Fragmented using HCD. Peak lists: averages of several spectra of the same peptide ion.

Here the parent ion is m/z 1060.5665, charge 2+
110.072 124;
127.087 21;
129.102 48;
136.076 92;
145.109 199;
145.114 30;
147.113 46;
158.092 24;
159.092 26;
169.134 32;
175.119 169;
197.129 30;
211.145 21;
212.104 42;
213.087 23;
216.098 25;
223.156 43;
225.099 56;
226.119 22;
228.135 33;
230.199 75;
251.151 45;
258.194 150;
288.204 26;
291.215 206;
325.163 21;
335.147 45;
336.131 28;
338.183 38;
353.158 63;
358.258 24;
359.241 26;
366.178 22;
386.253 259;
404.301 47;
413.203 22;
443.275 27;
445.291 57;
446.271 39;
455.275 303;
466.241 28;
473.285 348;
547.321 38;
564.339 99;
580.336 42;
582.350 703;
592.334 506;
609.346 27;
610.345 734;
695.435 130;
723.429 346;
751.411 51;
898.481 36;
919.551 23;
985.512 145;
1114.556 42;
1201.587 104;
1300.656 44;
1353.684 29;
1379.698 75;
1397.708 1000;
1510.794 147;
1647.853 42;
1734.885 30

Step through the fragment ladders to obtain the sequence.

Precursor: m/z 1060.5665; charge: 2+; neutral mass: 2119.118 Da.

y ladder (C-terminus first), start = water + proton (19.018):
y1 175.119: +156.101 = R
y2 288.204: +113.085 = L/I
y3 359.241: +71.037 = A
y4 446.271: +87.030 = S
y5 547.321: +101.050 = T
y7 751.411: +204.090 = a gap that fits F + G (order open)
y8 898.481: +147.070 = F
y9 985.512: +87.031 = S
y10 1114.556: +129.044 = E
y11 1201.587: +87.031 = S
y12 1300.656: +99.069 = V
y13 1397.708: +97.052 = P
y14 1510.794: +113.086 = L/I
y15 1647.853: +137.059 = H
y16 1734.885: +87.032 = S
Subtracting the last y ion from MH+: 385.24 = a gap that fits L/I + Q, after taking off the terminal +144.10 (order open)

b ions, from the N-terminus, starting at a proton (1.007):
b1 258.194: +257.187 = L/I with the terminal +144.10
b2 386.253: +128.059 = Q
b3 473.285: +87.032 = S
b4 610.345: +137.060 = H
b5 723.429: +113.084 = L/I
b7 919.551: +196.122 = a gap that fits P + V (order open)

Partial sequence: [iTRAQ4plex]-LQSHLPVSESF<204.090>TSALR. L stands for leucine or isoleucine, which have the same mass.

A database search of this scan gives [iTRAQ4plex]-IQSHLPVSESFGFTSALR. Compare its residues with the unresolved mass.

- GF: calculated 204.090, observed 204.090
Whole peptide: calculated 2119.118 Da, measured 2119.118.

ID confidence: 99%
Assignments:
- 110.07: imm. H
- 145.11: whole tag
- 158.09: y1-NH3
- 169.13: PV-CO internal
- 175.12: y1
- 197.13: PV internal
- 211.15: LP internal
- 216.10: QS internal
- 223.16: HL-CO internal
- 225.10: SH internal
- 230.20: a1
- 251.15: HL internal
- 258.19: b1
- 288.20: y2
- 335.15: QSH-H2O internal
- 338.18: SHL internal
- 353.16: QSH internal
- 358.26: a2
- 359.24: y3
- 386.25: b2
- 413.20: PVSE internal
- 445.29: a3
- 446.27: y4
- 455.28: b3-H2O
- 466.24: QSHL internal
- 473.29: b3
- 547.32: y5
- 582.35: a4
- 592.33: b4-H2O
- 610.35: b4
- 695.44: a5
- 723.43: b5
- 751.41: y7
- 898.48: y8
- 919.55: b7
- 985.51: y9
- 1114.56: y10
- 1201.59: y11
- 1300.66: y12
- 1379.70: y13-H2O
- 1397.71: y13
- 1510.79: y14
- 1647.85: y15
- 1734.89: y16